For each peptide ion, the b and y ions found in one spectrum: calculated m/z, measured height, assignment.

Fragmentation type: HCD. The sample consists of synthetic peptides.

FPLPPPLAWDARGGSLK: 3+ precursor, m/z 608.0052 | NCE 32
147.113 41 y1
245.128 372 b2
260.197 11 y2
344.709 146 y7++
347.229 3 y3
358.213 113 b3
455.265 29 b4
461.272 10 y5
495.262 7 y9++
530.780 12 y10++
552.318 5 b5
587.322 14 y11++
617.373 5 y6
635.849 257 y12++
684.375 742 y13++
688.410 73 y7
732.902 999 y14++
781.909 6 b15++
789.444 83 y15++
803.437 27 y8
833.492 7 b8
837.970 5 y16++
838.451 8 b16++
989.516 35 y9
1060.553 34 y10
1134.598 3 b10
1173.637 14 y11
1270.690 91 y12
1367.743 60 y13

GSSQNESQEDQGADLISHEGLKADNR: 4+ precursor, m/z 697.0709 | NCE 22
145.061 71 b2
289.162 184 y2
360.151 95 b4
387.217 43 y7++
451.581 51 y12+++
474.194 90 b5
520.268 41 y9++
532.609 86 y15+++
563.784 128 y10++
575.296 90 y16+++
603.237 210 b6
613.638 137 y17+++
620.326 199 y11++
656.652 101 y18+++
676.868 175 y12++
699.338 248 y19+++
728.349 999 y20+++
734.381 252 y13++
769.900 96 y14++
771.363 340 y21+++
798.410 510 y15++
809.377 741 y22+++
852.064 130 y23+++
862.440 149 y16++
881.074 58 y24+++
919.953 127 y17++
984.474 109 y18++

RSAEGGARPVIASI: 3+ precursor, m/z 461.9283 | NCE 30
132.102 294 y1
158.092 1 b3++
219.134 337 y2
244.140 3 b2
290.171 15 y3
315.178 6 b3
393.204 66 b8++
441.731 4 b9++
444.220 28 b4
491.265 335 b10++
501.242 4 b5
547.807 643 b11++
558.263 6 b6
570.822 6 y12++
583.325 999 b12++
626.841 728 b13++
629.300 6 b7
785.401 3 b8
981.522 3 b10